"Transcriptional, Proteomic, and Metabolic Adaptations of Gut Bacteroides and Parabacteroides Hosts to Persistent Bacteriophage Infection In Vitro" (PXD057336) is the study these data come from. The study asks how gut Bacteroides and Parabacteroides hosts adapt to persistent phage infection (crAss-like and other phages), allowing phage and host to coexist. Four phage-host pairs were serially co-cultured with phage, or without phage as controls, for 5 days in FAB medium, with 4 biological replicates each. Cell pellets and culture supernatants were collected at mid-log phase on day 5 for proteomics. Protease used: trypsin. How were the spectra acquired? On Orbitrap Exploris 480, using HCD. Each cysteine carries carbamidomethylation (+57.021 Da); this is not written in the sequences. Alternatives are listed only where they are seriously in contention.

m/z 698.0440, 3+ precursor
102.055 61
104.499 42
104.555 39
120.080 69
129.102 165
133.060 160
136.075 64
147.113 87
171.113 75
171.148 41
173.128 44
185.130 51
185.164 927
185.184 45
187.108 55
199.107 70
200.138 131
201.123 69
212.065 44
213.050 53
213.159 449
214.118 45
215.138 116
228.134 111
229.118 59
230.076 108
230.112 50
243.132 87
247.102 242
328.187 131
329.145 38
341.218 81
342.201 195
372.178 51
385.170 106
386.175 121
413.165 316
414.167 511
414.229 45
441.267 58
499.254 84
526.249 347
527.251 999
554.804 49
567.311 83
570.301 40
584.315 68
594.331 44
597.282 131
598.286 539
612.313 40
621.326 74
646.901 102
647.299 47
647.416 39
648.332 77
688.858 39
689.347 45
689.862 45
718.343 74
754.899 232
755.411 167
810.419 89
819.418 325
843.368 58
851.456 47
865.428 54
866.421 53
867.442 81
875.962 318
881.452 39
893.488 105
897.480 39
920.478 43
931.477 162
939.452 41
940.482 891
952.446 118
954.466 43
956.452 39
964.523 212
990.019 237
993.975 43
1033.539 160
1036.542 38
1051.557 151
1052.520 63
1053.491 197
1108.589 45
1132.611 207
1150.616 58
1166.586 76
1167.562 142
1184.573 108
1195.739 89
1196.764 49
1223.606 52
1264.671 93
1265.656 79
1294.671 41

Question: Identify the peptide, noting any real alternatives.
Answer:
1. IVELELTADEKEKFAASAK: 0.99

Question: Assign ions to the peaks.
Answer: 102.055 imm(E) | 120.080 imm(F) | 129.102 y1-H2O | 147.113 y1 | 185.164 a2 | 200.138 y2-H2O | 201.123 y2-NH3 | 213.159 b2 | 230.112 AAS internal | 342.201 b3 | 372.178 ELE internal | 554.804 y10^2+ | 594.331 y6 | 612.313 y11^2+ | 621.326 b11^2+ | 689.347 y13-H2O^2+ | 754.899 y14^2+ | 810.419 y15-H2O^2+ | 819.418 y15^2+ | 851.456 y8 | 867.442 y16-NH3^2+ | 875.962 y16^2+ | 931.477 y17-H2O^2+ | 940.482 y17^2+ | 990.019 y18^2+ | 1108.589 y10 | 1223.606 y11 | 1294.671 y12
Likely co-fragmented peptide: VLDLIAHMASVNN (2+), giving 133.060 y1 | 247.102 y2 | 328.187 b3 | 441.267 b4 | 893.488 b8 | 956.452 y9 | 964.523 b9 | 1051.557 b10 | 1184.573 y11 | 1264.671 b12